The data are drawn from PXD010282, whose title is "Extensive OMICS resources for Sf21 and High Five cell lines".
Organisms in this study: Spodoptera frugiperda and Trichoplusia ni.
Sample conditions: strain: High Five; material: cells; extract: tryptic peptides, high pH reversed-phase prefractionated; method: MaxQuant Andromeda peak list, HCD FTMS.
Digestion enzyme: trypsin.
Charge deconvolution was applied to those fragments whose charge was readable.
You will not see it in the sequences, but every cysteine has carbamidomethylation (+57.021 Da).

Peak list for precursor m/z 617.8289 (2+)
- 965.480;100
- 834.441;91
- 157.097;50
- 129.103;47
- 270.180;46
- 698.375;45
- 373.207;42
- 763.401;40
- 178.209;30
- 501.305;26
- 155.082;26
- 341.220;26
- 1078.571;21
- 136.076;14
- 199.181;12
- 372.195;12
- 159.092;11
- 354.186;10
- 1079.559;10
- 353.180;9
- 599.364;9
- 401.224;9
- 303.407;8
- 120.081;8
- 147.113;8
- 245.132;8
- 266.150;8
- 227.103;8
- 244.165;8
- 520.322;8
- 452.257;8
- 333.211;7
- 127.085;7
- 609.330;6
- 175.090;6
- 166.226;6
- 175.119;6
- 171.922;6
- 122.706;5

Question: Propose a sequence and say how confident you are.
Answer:
* [Carbamyl]-LLMAFDKPEK, probability 0.85

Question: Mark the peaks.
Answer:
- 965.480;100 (y8)
- 834.441;91 (y7)
- 157.097;50 (b1)
- 129.103;47 (a1)
- 270.180;46 (b2)
- 698.375;45 (n/a)
- 373.207;42 (y3)
- 763.401;40 (y6)
- 178.209;30 (n/a)
- 501.305;26 (y4)
- 155.082;26 (n/a)
- 341.220;26 (n/a)
- 1078.571;21 (y9)
- 136.076;14 (n/a)
- 199.181;12 (n/a)
- 372.195;12 (n/a)
- 159.092;11 (n/a)
- 354.186;10 (n/a)
- 1079.559;10 (n/a)
- 353.180;9 (n/a)
- 599.364;9 (n/a)
- 401.224;9 (b3)
- 303.407;8 (n/a)
- 120.081;8 (imm. F)
- 147.113;8 (y1)
- 245.132;8 (int(LM))
- 266.150;8 (n/a)
- 227.103;8 (int(PE))
- 244.165;8 (n/a)
- 520.322;8 (n/a)
- 452.257;8 (n/a)
- 333.211;7 (n/a)
- 127.085;7 (n/a)
- 609.330;6 (n/a)
- 175.090;6 (n/a)
- 166.226;6 (n/a)
- 175.119;6 (n/a)
- 171.922;6 (n/a)
- 122.706;5 (n/a)

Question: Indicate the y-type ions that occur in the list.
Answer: y1, y3, y4, y6, y7, y8 and y9.

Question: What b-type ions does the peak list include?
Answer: b1, b2 and b3.